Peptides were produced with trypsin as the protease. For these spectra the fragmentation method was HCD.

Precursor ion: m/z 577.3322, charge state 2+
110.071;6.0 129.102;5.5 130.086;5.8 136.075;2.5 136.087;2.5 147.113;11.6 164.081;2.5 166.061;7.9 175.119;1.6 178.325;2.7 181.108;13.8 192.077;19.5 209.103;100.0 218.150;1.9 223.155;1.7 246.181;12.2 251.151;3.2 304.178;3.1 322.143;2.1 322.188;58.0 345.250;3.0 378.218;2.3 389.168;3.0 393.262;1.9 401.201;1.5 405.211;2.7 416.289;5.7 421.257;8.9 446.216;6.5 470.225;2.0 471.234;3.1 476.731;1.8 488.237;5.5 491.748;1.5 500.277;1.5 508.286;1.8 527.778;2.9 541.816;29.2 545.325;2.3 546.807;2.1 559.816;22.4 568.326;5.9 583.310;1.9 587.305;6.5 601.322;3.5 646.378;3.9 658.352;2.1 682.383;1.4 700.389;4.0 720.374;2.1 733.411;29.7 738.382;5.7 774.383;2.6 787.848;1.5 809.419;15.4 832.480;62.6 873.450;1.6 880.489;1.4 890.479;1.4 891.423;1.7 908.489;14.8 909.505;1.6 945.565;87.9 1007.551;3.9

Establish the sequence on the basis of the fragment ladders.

The 2+ precursor ion, m/z 577.3322, has neutral mass 1152.650 Da.

y series, read from the C-terminus, starting from water plus a proton (19.018):
y1 147.113: +128.095 = K
y2 246.181: +99.068 = V
y3 345.250: +99.069 = V
y4 416.289: +71.039 = A
y5 545.325: +129.036 = E
y6 646.378: +101.053 = T
y7 733.411: +87.033 = S
y8 832.480: +99.069 = V
y9 945.565: +113.085 = L/I
Last y ion to MH+: 208.09 = maybe A + H; order not shown

Reading from the N-terminal end, the b series starts at a proton (1.007):
b2 209.103: +208.096 = maybe A + H; order not shown
b3 322.188: +113.085 = L/I
b4 421.257: +99.069 = V
b5 508.286: +87.029 = S
b7 738.382: +230.096 = maybe E + T, or M + V; order not shown
b8 809.419: +71.037 = A
b9 908.489: +99.070 = V
b10 1007.551: +99.062 = V
MH+ less water exceeds the last b ion by 128.10, corresponding to K

From these steps alone: [208.096]LVSTEAVVK. Each L may be isoleucine.

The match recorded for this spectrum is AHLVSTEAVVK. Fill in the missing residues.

208.096: AH, 208.096 by calculation
The peptide's calculated mass is 1152.650 Da.

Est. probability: 0.99
Annotated peaks: 110.071 H immonium, 129.102 y1-H2O, 130.086 y1-NH3, 147.113 y1, 181.108 a2, 209.103 b2, 223.155 internal HL-CO, 246.181 y2, 251.151 internal HL, 304.178 b3-H2O, 322.188 b3, 345.250 y3, 389.168 internal STEA, 393.262 a4, 401.201 internal TEAV, 405.211 b8++, 416.289 y4, 421.257 b4, 508.286 b5, 541.816 y10++, 545.325 y5, 568.326 precursor-H2O++, 646.378 y6, 720.374 b7-H2O, 733.411 y7, 738.382 b7, 809.419 b8, 832.480 y8, 880.489 a9, 890.479 b9-H2O, 908.489 b9, 945.565 y9, 1007.551 b10